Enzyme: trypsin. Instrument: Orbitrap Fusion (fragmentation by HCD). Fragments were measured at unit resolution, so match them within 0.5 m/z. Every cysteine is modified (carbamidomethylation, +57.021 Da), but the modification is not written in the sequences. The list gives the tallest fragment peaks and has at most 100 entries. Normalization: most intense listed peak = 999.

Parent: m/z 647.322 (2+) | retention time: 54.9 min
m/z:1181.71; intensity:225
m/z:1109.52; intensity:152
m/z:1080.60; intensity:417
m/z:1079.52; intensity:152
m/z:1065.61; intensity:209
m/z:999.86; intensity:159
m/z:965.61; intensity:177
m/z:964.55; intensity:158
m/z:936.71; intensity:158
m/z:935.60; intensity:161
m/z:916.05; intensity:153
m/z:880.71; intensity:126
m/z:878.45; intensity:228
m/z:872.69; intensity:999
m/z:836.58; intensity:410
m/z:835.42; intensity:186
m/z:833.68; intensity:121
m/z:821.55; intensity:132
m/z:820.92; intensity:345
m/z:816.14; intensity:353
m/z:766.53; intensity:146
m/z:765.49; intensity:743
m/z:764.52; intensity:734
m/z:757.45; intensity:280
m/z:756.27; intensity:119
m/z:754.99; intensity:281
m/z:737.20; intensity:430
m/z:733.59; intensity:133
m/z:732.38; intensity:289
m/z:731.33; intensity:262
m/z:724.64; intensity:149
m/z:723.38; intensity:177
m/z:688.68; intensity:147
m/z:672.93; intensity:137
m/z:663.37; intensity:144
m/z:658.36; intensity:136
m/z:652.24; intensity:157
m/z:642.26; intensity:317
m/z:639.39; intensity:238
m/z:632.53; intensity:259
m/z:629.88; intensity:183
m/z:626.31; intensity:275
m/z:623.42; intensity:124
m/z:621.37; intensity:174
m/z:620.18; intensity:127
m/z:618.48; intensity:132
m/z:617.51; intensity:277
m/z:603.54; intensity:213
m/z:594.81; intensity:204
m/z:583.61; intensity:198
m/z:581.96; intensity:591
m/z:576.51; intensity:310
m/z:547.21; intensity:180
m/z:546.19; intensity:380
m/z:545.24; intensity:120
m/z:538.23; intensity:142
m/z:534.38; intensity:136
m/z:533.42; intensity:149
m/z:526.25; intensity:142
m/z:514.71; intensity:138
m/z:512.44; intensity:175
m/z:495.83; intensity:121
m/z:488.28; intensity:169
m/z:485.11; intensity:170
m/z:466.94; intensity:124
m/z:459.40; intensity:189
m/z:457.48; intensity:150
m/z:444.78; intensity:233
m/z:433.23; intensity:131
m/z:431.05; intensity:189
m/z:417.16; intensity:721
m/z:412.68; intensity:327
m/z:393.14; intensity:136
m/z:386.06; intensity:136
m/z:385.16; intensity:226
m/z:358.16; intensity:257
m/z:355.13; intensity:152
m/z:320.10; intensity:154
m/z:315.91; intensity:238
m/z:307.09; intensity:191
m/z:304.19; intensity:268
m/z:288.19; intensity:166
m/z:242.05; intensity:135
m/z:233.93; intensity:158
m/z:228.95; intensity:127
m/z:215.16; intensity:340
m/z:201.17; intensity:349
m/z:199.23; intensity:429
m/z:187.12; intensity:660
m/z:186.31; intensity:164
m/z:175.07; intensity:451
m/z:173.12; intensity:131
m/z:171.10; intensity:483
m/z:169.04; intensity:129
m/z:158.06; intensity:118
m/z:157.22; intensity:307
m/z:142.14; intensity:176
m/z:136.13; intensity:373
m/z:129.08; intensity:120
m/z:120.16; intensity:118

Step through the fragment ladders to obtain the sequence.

Charge 2+ and m/z 647.322 put the neutral mass of the precursor at 1292.629 Da.

y ions, from the C-terminus, starting at water plus a proton (19.018):
y1 175.07: +156.05 = R
y2 304.19: +129.12 = E
y3 417.16: +112.97 = L/I
y4 546.19: +129.03 = E
y6 764.52: +218.33 = possibly A + F, or A + M(+15.99), or M + S (order not shown)
y7 835.42: +70.90 = A
y8 964.55: +129.13 = E
y9 1079.52: +114.97 = D
From the last y ion to the intact peptide (MH+): 214.12 = possibly D + V, or L/I + T (order not shown)

From these steps alone: [214.12]DEA[218.33]ELER. L is written for L/I.

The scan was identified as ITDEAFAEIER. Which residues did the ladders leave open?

The gap of 214.12 is IT, calculated 214.132.
The gap of 218.33 is FA, calculated 218.106.
The peptide's calculated mass is 1292.625 Da.

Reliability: confident
Identified fragments: 120.16 = immonium F, 175.07 = y1, 187.12 = a2, 215.16 = b2, 304.19 = y2, 417.16 = y3, 546.19 = y4, 547.21 = y4 M+1, 764.52 = y6, 835.42 = y7, 964.55 = y8, 1079.52 = y9